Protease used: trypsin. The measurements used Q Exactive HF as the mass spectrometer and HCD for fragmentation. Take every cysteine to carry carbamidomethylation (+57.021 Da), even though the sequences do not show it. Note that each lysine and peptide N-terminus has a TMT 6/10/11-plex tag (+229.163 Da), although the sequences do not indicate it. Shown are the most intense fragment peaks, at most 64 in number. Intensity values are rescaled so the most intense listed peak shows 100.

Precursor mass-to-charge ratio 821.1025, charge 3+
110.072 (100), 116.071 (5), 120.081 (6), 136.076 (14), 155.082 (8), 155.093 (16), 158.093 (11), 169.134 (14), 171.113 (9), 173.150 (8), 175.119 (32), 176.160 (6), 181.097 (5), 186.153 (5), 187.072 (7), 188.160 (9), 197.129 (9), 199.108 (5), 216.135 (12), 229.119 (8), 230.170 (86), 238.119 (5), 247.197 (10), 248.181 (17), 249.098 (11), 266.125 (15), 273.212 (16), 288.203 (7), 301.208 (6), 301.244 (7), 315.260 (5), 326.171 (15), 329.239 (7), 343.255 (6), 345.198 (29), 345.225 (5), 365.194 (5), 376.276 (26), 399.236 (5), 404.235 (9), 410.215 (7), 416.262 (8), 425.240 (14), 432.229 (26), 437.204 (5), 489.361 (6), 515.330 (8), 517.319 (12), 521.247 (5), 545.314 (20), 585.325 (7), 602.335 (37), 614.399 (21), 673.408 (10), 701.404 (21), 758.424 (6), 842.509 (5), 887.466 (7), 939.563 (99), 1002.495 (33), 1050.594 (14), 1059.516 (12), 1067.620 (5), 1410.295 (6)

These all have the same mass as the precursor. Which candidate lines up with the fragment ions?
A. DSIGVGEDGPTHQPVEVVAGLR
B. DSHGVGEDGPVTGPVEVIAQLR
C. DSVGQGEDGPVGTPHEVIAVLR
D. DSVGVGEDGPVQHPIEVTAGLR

Option: A; peptide: DSIGVGEDGPTHQPVEVVAGLR.

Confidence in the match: confident, 99%
Peak assignments: H immonium 110.072, y9 939.563, whole tag 230.170, b4 602.335, b8 1002.495, y1 175.119, b1 345.198, b2 432.229, b5 701.404, y6 614.399, b3 545.314, internal-PVE 326.171, internal-HQ 266.125, internal-PVEV 425.240, internal-PV-CO 169.134, y10-NH3 1050.594, a3 517.319, b9 1059.516, y1-NH3 158.093, a5 673.408, internal-IG 171.113, internal-PV 197.129, a2 404.235, y4 416.262, internal-VE 229.119, y5 515.330, internal-GP 155.082, y2 288.203, b7 887.466, internal-GE 187.072, b6 758.424, internal-PT-H2O 181.097, y8 842.509, y3 345.225, y4-NH3 399.236, internal-PT 199.108, y10 1067.620